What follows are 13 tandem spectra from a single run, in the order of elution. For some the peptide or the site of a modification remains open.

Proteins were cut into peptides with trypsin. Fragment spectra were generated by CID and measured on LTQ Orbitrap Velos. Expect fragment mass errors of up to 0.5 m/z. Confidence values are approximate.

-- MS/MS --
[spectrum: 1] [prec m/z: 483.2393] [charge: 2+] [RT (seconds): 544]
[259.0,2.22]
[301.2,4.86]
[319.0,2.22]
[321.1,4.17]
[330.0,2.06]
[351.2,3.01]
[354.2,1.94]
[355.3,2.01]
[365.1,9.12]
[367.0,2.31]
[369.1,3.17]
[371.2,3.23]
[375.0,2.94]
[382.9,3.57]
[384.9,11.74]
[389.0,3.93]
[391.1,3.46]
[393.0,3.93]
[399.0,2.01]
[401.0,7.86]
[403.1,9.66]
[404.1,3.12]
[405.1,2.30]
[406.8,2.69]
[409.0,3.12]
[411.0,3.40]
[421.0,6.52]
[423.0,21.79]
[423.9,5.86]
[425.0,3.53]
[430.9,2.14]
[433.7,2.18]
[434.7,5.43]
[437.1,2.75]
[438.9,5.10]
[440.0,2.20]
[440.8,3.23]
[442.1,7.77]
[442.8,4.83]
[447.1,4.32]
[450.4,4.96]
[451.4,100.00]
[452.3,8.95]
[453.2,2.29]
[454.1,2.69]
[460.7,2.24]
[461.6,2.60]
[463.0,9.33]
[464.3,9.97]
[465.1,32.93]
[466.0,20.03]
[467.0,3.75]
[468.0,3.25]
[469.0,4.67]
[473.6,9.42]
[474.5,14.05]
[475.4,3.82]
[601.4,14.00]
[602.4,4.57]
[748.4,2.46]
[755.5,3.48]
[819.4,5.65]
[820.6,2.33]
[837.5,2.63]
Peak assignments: y3 (365.1), b5 (601.4), b6 (748.4), b7 (819.4), parent-H2O²⁺ (474.5), b5 iso1 (602.4)
Top candidate: VWVESM[Oxidation]AK (0.35) or EERSLM[Oxidation]GK (0.10)

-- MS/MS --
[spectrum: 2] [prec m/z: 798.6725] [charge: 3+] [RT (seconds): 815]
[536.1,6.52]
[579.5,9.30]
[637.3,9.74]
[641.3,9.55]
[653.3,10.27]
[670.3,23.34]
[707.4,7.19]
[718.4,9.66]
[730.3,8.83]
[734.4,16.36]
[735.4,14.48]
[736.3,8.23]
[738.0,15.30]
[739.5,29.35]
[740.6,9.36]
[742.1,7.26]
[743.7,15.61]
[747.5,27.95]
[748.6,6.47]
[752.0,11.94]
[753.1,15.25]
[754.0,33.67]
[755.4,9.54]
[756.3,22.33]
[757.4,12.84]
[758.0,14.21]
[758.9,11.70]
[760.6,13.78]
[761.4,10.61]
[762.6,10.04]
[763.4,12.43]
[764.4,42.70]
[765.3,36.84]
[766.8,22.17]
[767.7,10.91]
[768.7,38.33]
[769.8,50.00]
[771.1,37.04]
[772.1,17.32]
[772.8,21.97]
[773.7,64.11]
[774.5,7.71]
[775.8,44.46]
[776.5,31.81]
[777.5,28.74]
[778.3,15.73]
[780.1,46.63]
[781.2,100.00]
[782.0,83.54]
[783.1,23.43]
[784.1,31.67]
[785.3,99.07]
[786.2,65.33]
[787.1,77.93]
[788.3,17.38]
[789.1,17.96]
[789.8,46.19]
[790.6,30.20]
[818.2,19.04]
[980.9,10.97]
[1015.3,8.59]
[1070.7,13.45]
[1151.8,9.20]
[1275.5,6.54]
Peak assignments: -
Top candidate: none found

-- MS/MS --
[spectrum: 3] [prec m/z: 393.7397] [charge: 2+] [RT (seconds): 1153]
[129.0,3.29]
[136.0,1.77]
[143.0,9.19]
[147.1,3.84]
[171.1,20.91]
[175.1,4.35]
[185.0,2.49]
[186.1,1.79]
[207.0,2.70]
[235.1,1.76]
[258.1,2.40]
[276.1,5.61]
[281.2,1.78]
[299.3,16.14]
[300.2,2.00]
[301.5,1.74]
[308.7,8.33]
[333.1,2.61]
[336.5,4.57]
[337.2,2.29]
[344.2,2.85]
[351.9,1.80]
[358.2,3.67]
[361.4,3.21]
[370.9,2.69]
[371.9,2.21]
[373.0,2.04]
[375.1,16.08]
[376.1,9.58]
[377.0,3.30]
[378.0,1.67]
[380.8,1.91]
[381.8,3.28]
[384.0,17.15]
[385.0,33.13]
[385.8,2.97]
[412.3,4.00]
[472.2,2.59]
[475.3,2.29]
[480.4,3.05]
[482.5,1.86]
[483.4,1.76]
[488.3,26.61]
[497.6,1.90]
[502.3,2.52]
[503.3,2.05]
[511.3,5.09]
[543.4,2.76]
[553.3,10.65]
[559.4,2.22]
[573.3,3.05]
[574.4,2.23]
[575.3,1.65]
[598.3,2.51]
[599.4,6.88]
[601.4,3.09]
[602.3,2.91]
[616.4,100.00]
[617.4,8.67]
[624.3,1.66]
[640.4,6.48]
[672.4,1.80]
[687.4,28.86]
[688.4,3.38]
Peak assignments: y1 (147.1), y2 (276.1), y3 (375.1), y4 (488.3), y5 (616.4), y5²⁺ (308.7), y6 (687.4), y6²⁺ (344.2), b2 (171.1), b3 (299.3), b4 (412.3), b5 (511.3), b6 (640.4), y2-H2O (258.1), y3-NH3 (358.2), y5-H2O (598.3), y5-NH3 (599.4), a2 (143.0), parent-H2O²⁺ (385.0), y5 iso1 (617.4), y6 iso1 (688.4)
Top candidate: VAQIVEK (0.90)
Theoretical neutral mass: 785.4647 Da

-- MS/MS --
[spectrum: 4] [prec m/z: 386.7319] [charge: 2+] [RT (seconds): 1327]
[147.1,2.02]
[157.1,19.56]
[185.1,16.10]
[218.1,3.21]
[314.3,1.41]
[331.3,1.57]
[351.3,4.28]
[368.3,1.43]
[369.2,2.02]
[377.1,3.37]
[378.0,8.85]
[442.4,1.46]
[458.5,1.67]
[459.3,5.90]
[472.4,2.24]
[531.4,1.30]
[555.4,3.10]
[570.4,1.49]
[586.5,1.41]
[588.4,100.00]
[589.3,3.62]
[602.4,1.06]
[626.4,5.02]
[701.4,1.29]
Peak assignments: y1 (147.1), y2 (218.1), y3 (331.3), y4 (459.3), y5 (588.4), y6²⁺ (351.3), b2 (185.1), b5 (555.4), b6 (626.4), y5-H2O (570.4), a2 (157.1), parent-H2O²⁺ (378.0), y5 iso1 (589.3)
Top candidate: ALEQLAK (0.85)
Theoretical neutral mass: 771.4491 Da

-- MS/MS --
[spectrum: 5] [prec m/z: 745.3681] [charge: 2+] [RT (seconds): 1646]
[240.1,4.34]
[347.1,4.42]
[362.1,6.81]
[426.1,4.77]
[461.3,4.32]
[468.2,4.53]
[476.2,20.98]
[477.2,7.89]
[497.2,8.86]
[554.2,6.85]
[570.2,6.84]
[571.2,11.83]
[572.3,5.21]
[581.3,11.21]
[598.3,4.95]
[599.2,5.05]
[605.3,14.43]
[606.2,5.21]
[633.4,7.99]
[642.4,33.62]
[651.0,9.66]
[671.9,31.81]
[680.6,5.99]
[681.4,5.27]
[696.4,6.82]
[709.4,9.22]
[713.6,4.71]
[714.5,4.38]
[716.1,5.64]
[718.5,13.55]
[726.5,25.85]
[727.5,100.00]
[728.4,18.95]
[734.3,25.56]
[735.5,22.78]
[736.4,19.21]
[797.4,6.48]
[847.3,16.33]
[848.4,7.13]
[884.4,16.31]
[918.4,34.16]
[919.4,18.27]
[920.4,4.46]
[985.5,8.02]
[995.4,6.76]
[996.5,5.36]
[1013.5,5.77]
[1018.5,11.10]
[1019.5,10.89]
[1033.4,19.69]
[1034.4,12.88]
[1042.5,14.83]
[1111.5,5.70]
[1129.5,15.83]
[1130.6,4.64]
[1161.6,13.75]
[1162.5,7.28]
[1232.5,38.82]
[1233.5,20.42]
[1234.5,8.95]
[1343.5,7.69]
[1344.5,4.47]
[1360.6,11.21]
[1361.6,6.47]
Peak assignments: -
Top candidate: none found

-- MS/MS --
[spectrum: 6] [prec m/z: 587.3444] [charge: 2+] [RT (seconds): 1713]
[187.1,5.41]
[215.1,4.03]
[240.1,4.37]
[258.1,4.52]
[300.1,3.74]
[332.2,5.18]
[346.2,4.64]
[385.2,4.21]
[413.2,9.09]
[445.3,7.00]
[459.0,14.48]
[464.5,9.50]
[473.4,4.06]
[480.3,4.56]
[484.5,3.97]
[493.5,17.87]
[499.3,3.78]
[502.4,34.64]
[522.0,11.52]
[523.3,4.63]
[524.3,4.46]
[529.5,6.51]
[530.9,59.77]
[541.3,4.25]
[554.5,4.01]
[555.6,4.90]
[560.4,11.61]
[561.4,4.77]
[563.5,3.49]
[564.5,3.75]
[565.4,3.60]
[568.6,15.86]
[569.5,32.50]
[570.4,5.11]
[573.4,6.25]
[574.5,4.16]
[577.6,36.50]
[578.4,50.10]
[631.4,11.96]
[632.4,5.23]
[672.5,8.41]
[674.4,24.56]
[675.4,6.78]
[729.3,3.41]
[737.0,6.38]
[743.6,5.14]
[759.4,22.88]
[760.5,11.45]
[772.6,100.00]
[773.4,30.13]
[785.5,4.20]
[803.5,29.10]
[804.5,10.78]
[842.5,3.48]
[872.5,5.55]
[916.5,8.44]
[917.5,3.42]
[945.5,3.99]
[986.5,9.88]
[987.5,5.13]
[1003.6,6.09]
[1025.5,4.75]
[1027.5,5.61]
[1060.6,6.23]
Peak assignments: y3 (332.2), y4 (445.3), y6 (674.4), y7 (803.5), y8 (916.5), y8²⁺ (459.0), y9 (1003.6), y9²⁺ (502.4), y10 (1060.6), y10²⁺ (530.9), b7 (729.3), b8 (842.5), b10 (1027.5), y7-H2O (785.5), y9-NH3 (986.5), y9-H2O²⁺ (493.5), y10-H2O²⁺ (522.0), b3-H2O (240.1), parent-H2O²⁺ (578.4), y6 iso1 (675.4), y7 iso1 (804.5), y8 iso1 (917.5), y9-NH3 iso1 (987.5)
Top candidate: IGSLETQLGKK (0.99)
Theoretical neutral mass: 1172.6765 Da

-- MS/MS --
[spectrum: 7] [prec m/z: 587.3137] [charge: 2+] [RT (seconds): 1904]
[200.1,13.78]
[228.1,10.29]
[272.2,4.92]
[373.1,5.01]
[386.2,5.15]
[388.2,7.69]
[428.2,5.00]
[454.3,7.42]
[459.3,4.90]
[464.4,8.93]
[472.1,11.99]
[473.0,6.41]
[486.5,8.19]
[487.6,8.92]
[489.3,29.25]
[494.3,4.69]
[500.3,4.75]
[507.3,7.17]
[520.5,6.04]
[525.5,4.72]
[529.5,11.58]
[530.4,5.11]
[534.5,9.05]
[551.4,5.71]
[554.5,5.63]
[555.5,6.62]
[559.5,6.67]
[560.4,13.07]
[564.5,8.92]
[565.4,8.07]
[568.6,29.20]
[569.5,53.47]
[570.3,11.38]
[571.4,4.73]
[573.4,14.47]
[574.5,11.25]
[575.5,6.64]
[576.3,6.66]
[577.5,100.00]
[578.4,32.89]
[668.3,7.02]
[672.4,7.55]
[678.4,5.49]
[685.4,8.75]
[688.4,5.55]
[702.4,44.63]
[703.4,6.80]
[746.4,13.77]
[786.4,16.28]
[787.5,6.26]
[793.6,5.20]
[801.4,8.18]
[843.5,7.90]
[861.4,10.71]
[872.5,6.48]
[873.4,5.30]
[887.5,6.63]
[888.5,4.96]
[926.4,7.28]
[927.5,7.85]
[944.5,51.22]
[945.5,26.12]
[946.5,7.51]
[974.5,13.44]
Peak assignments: y3 (388.2), y4 (489.3), y6 (702.4), y7 (801.4), b4 (373.1), b7 (685.4), b8 (786.4), b5-H2O (454.3), b7-NH3 (668.3), y6 iso1 (703.4), b8 iso1 (787.5)
Top candidate: VGDTVNVTVNR (0.70)

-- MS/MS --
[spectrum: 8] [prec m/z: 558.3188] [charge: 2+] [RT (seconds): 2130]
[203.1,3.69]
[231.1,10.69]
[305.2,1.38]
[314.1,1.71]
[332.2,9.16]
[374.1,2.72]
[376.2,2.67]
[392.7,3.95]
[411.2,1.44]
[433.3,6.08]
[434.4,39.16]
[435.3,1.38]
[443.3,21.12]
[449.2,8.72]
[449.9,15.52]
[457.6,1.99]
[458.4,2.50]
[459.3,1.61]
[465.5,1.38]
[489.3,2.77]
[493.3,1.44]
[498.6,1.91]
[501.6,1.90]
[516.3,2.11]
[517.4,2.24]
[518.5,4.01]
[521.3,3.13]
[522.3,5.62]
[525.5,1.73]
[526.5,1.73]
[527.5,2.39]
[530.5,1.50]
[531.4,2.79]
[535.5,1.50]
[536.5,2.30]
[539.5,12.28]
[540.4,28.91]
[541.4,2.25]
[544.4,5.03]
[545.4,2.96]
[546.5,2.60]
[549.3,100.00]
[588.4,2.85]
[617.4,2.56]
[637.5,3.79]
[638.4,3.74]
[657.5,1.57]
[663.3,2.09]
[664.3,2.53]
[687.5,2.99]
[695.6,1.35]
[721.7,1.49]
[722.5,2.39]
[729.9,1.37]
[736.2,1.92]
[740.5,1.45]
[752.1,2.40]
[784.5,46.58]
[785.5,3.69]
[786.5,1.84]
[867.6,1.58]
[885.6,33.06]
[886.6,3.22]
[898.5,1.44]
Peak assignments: y4 (376.2), y5 (489.3), y6 (588.4), y7 (687.5), y8 (784.5), y9 (885.6), y9²⁺ (443.3), b2 (231.1), b3 (332.2), y9-H2O²⁺ (434.4), b7-H2O (722.5), a2 (203.1), parent-H2O²⁺ (549.3), y8 iso1 (785.5), y9 iso1 (886.6)
Top candidate: TETPVVLAGTK (0.95)
Theoretical neutral mass: 1114.6234 Da

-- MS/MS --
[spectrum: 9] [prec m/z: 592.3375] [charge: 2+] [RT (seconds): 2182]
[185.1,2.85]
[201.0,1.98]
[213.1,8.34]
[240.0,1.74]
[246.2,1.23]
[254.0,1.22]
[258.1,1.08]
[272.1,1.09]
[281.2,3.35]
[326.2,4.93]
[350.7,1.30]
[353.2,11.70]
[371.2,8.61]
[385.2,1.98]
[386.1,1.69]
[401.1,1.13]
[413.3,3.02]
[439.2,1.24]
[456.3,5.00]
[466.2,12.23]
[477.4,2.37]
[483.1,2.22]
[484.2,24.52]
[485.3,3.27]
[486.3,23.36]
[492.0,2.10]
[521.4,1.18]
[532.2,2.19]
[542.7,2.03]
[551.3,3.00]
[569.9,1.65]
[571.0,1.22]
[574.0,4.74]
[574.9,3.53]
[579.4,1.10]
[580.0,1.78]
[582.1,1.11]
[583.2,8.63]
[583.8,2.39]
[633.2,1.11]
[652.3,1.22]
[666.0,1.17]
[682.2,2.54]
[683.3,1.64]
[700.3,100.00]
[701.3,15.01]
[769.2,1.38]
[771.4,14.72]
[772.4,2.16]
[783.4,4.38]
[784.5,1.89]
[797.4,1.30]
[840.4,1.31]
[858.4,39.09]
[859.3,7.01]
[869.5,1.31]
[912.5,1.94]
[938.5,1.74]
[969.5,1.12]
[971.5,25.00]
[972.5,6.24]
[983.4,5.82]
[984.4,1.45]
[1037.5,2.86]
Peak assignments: -
Top candidate: not identified

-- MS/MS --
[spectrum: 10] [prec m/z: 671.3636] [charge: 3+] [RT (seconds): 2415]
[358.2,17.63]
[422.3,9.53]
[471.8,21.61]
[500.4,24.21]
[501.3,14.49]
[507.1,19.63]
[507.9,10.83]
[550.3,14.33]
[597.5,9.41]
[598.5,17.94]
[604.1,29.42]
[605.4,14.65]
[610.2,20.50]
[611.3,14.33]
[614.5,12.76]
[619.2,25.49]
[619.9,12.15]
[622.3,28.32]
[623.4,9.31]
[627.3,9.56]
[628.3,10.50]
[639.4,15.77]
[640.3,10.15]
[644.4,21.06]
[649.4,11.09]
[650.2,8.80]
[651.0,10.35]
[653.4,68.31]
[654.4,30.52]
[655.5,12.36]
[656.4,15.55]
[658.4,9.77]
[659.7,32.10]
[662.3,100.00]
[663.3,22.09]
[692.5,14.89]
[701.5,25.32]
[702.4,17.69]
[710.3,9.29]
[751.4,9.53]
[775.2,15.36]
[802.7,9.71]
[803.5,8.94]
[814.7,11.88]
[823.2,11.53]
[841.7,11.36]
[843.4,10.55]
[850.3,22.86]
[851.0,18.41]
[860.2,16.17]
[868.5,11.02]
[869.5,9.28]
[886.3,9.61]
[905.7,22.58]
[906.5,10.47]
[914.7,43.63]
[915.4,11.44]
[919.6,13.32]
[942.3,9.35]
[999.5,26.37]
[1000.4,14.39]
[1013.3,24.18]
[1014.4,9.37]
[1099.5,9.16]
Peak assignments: -
Top candidate: none found

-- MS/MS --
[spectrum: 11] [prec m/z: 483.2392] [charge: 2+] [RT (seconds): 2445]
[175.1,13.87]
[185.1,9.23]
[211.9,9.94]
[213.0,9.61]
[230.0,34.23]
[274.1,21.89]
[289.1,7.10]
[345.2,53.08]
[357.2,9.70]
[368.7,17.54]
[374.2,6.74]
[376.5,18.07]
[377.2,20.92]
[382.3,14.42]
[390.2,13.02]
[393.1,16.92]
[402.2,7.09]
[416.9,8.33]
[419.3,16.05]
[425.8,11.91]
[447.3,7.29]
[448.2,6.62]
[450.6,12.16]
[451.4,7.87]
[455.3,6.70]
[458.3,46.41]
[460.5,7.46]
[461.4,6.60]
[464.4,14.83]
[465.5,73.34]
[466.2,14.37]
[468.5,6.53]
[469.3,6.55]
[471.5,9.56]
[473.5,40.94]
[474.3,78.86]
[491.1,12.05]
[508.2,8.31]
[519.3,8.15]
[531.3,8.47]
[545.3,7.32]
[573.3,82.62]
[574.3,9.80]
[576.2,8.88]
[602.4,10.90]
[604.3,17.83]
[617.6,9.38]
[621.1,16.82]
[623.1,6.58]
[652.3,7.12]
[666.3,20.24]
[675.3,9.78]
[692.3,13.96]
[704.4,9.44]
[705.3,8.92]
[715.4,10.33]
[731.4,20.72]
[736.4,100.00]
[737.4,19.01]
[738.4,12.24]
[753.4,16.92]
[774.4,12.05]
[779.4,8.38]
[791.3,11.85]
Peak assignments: y1 (175.1), y2 (274.1), y3 (345.2), y4 (458.3), y5 (573.3), y6 (736.4), y6²⁺ (368.7), y7²⁺ (425.8), b2 (230.0), b3 (393.1), b4 (508.2), b5 (621.1), b6 (692.3), b7 (791.3), b4-NH3 (491.1), b6-NH3 (675.3), parent-H2O²⁺ (474.3), y5 iso1 (574.3), y6 iso1 (737.4)
Top candidate: DNYDLAVR (0.98)
Theoretical neutral mass: 964.4614 Da

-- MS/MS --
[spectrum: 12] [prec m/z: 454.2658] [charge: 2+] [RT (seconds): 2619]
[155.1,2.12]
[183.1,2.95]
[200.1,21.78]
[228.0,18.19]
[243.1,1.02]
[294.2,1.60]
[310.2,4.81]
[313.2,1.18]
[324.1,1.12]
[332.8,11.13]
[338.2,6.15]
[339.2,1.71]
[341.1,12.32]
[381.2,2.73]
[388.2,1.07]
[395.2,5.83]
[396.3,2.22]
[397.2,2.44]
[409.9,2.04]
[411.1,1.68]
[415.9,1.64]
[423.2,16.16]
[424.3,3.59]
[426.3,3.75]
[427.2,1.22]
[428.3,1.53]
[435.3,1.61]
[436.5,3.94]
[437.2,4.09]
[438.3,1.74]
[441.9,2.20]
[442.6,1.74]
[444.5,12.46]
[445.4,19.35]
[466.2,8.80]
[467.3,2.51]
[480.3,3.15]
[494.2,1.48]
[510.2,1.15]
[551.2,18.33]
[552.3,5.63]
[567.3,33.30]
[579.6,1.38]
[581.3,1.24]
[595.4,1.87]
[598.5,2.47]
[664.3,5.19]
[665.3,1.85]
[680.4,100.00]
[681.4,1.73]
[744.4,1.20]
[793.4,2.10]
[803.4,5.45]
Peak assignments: -
Top candidate: not identified

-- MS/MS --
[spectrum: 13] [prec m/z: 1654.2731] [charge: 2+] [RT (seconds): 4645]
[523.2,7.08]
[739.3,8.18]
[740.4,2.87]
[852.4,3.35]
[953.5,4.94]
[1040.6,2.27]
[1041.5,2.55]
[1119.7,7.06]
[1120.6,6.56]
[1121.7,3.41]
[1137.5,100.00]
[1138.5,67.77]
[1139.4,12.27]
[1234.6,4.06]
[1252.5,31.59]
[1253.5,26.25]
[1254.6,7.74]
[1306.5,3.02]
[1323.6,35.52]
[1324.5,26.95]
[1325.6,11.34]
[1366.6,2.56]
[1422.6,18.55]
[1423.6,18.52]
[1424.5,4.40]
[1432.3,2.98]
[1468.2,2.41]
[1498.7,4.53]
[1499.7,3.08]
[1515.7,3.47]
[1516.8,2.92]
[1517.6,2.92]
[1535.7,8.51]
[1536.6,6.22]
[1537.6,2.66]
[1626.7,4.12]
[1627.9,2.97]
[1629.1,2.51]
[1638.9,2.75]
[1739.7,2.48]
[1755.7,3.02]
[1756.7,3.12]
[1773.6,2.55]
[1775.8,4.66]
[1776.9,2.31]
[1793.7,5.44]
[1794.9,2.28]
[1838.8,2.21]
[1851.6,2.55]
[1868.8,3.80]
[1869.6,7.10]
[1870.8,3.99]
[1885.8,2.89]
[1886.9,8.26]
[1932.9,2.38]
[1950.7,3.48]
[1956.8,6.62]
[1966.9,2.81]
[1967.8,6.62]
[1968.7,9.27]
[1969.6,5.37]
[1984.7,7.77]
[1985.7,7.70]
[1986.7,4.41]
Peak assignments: y4 (523.2), y6 (739.3), y7 (852.4), y8 (953.5), y10 (1137.5), y11 (1252.5), y12 (1323.6), y13 (1422.6), y14 (1535.7), b12 (1515.7), b15 (1885.8), b16 (1984.7), y11-H2O (1234.6), y12-NH3 (1306.5), y16-NH3 (1775.8), b12-NH3 (1498.7), b13-NH3 (1626.7), b14-NH3 (1755.7), b15-NH3 (1868.8), b16-H2O (1966.9), b16-NH3 (1967.8), y6 iso1 (740.4), y10 iso1 (1138.5), y11 iso1 (1253.5), y13 iso1 (1423.6), b12-NH3 iso1 (1499.7), b12 iso1 (1516.8), y14 iso1 (1536.6), b13-NH3 iso1 (1627.9), b14-NH3 iso1 (1756.7), y16-NH3 iso1 (1776.9), b16-NH3 iso1 (1968.7), b16 iso1 (1985.7)
Top candidate: FLLYTNENQDNYQELVADPSTITDSNFR (0.90)
Theoretical neutral mass: 3306.5317 Da